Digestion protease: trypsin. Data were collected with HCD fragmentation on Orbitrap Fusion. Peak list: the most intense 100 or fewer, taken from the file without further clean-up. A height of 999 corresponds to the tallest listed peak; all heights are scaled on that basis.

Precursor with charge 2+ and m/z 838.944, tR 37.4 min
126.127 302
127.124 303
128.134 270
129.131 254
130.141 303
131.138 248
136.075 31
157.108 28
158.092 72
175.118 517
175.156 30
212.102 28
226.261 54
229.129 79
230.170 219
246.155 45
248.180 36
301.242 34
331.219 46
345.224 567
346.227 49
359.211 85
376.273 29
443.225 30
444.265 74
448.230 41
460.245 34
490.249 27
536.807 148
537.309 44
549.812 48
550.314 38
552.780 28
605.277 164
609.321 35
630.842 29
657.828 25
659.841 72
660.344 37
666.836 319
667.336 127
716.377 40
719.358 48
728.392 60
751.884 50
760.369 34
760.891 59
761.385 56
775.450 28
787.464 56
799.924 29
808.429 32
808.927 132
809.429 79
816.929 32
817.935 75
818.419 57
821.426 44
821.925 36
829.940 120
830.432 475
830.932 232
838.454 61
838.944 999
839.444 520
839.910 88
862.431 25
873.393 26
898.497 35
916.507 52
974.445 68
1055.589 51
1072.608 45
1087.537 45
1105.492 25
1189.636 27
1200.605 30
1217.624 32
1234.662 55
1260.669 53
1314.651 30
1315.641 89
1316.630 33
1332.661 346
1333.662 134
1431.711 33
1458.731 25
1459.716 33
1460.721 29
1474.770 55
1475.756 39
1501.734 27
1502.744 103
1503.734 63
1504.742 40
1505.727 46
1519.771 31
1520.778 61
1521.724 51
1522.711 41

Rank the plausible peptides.
[TMT6plex]-EMDRETLIDVAR
Estimated confidence: secure, 99%

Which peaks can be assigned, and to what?
y1 +R 175.118, y2 +A 246.155, y3 +V 345.224, y4 +D 460.245, y7 +TLI 787.464, y8 +E 916.507, y9 +R 1072.608, y9^2 536.807, y11^2 +MD 659.841, b1 +[TMT6plex]-E 359.211, b2 +M 490.249, b3 +D 605.277, b7^2 552.780, b8^2 +I 609.321, b9 +D 1332.661, b9^2 666.836, b11^2 +VA 751.884, y1-18 157.108, y1-17 158.092, y2-17 229.129, y4-17 443.225, y8-18 898.497, y9-17 1055.589, b5-17 873.393, b6-17 974.445, b8-17 1200.605, b9-18 1314.651, b9-17 1315.641, b9-18^2 657.828, a1 331.219, p-18^2 829.940, p-17^2 830.432, p^2 838.944, whole tag 230.170, tag reporter 126.127, tag reporter 127.124, tag reporter 128.134, tag reporter 129.131, tag reporter 130.141, tag reporter 131.138, y3 M+1 346.227, y9^2 M+1 537.309, y11^2 M+1 660.344, b9^2 M+1 667.336, p-17^2 M+1 830.932, p^2 M+1 839.444, b9 M+1 1333.662

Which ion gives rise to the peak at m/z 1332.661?
The signal at m/z 1332.661 is annotated b9: the first 9 residues (EMDRETLID), charge 1+.